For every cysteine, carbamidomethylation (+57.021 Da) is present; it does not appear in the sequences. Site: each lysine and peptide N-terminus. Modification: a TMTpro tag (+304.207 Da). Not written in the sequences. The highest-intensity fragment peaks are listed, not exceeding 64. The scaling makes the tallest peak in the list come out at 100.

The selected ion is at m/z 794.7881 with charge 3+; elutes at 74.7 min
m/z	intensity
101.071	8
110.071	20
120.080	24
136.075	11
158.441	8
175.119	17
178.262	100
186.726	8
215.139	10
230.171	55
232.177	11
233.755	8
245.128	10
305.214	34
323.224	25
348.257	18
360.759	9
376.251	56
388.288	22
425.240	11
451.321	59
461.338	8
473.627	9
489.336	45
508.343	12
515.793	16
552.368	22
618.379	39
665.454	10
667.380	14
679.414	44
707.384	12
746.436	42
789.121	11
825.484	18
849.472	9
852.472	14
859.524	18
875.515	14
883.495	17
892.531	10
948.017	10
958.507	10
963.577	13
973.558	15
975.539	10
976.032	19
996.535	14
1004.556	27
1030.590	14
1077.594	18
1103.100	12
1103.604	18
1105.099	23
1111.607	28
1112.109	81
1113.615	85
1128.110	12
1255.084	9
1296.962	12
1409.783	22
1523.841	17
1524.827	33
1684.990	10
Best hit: ALEQLNGFELAGRPMK (confident)
Elemental formula: C94[13C]14H178N24[15N]4O29S | Theoretical neutral mass: 2381.3386 Da | Matched intensity: 37% | Source protein: RNA-binding protein 39 (Rbm39, Q8VH51) | Protein's organism: Mus musculus | Observed mass: 2381.342 Da | Stretches of unproven order: F8-L10, G12-R13, P14-M15
Assigned peaks:
- 101.071: imm(Q)
- 120.080: imm(F)
- 305.214: cleaved tag
- 348.257: a1
- 376.251: b1
- 451.321: y1
- 461.338: a2
- 489.336: b2
- 618.379: b3
- 679.414: y3
- 746.436: b4
- 789.121: precursor-NH3+++
- 852.472: b13++
- 859.524: b5
- 875.515: y5-NH3
- 892.531: y5
- 963.577: y6
- 973.558: b6
- 1030.590: b7
- 1409.783: y10
- 1523.841: y11

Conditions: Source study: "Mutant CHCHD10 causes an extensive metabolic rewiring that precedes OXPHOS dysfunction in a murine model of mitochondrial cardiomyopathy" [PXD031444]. Sample source (organism): Mus musculus. For digestion, trypsin was used. MS instrument: Orbitrap Fusion Lumos | fragmentation: HCD.